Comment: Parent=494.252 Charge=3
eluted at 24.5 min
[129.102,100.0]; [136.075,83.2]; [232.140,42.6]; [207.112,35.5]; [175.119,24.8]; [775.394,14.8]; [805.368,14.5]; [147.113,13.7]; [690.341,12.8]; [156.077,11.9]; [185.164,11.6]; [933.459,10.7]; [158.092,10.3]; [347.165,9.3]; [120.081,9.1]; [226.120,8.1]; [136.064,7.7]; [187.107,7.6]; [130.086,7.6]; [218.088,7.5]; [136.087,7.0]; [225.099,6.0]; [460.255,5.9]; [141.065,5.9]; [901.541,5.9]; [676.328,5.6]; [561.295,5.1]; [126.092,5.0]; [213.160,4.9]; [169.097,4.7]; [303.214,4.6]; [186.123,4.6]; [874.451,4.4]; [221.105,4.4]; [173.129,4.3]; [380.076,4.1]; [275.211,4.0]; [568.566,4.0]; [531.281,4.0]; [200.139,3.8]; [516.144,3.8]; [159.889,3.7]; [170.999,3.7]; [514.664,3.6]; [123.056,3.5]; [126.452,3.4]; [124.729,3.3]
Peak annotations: 136.075 -> imm Y | 158.092 -> y1-NH3 | 175.119 -> y1 | 200.139 -> internal-AK | 207.112 -> a2 | 232.140 -> y2 | 347.165 -> y3 | 460.255 -> y4 | 531.281 -> y9(2+) | 690.341 -> y6 | 805.368 -> y7 | 933.459 -> y8
Match: AYNAKKDTEIDGR
Confidence in the match: 99%
Modifications: none; Elemental formula: C62H101N19O23; Calculated mass: 1479.7318 Da; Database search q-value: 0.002; Precursor neutral mass: 1479.734 Da; Residues the ladder does not order: A1-A4, T8-E9

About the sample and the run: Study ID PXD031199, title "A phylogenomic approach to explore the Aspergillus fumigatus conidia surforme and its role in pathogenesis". Experimental condition: material: conidial surface peptides (trypsin shaving); medium: potato dextrose agar. The proteins had been digested by trypsin. The instrument used was Q Exactive HF.